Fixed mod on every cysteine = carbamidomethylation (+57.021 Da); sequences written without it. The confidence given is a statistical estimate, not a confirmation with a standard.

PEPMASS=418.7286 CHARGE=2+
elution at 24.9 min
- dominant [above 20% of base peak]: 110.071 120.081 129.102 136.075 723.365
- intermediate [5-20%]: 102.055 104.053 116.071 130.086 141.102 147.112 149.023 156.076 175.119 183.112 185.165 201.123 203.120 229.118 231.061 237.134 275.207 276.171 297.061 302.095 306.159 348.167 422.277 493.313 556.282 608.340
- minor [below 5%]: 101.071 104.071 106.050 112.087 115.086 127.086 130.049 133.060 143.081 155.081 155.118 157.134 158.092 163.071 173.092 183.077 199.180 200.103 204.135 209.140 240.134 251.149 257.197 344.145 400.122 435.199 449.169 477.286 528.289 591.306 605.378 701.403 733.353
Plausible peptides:
1) LDDAFKK (0.99)
Molecular formula: C38H61N9O12 | Matched intensity: 45% | Backbone bonds with an ion: 6 of 6 | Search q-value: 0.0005 | From protein: Trigger factor (tig, P80698) | Protein positions: 28-34 | Order not shown by the fragments: none
Matched peaks: 120.081 immonium F | 129.102 y1-H2O+ | 130.086 y1-NH3+ | 147.112 y1+ | 201.123 a2+ | 229.118 b2+ | 257.197 y2-H2O+ | 275.207 y2+ | 344.145 b3+ | 422.277 y3+ | 449.169 int(DDAF) | 493.313 y4+ | 608.340 y5+ | 723.365 y6+

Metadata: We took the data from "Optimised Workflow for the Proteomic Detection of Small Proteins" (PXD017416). Biological source: Bacillus subtilis subsp. subtilis str. 168. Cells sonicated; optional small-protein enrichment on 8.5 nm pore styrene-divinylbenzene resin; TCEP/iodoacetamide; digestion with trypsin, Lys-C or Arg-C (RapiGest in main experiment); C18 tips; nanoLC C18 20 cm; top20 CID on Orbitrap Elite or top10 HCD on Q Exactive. Sample details: strain: 168 trp+; material: cells (intracellular proteins); extract: Lys-C digest; method: Q Exactive, HCD. Protein cleavage by trypsin. Peptides were fragmented with HCD.